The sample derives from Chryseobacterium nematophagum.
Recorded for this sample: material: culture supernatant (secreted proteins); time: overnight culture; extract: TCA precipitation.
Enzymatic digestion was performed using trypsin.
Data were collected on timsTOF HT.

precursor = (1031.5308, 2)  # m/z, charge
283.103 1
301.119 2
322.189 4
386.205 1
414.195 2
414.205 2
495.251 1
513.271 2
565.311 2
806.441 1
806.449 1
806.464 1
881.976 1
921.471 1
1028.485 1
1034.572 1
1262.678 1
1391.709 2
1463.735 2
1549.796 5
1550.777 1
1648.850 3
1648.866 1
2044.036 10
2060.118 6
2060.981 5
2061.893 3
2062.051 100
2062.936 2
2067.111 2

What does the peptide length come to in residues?
The peptide has 18 residues.

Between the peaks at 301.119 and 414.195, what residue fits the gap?
The spacing comes out at 113.076. That corresponds to leucine or isoleucine (L/I), residue mass 113.084.

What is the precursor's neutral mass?
Take the m/z, subtract 1.00728, multiply what remains by 2, and you get 2061.047 Da.

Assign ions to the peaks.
{"b3-H2O": 283.103, "b3": 301.119, "y2": 322.189, "a4": 386.205, "b4": 414.195, "b5-H2O": 495.251, "b5": 513.271, "y4": 565.311, "y6": 806.449, "y7": 921.471, "b10": 1028.485, "y8": 1034.572, "y10": 1262.678, "y11": 1391.709, "y13": 1549.796, "y14": 1648.850, "precursor": 2062.051}

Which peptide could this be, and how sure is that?
EGNIVSAELDIDQLKDFR
ID confidence: 0.99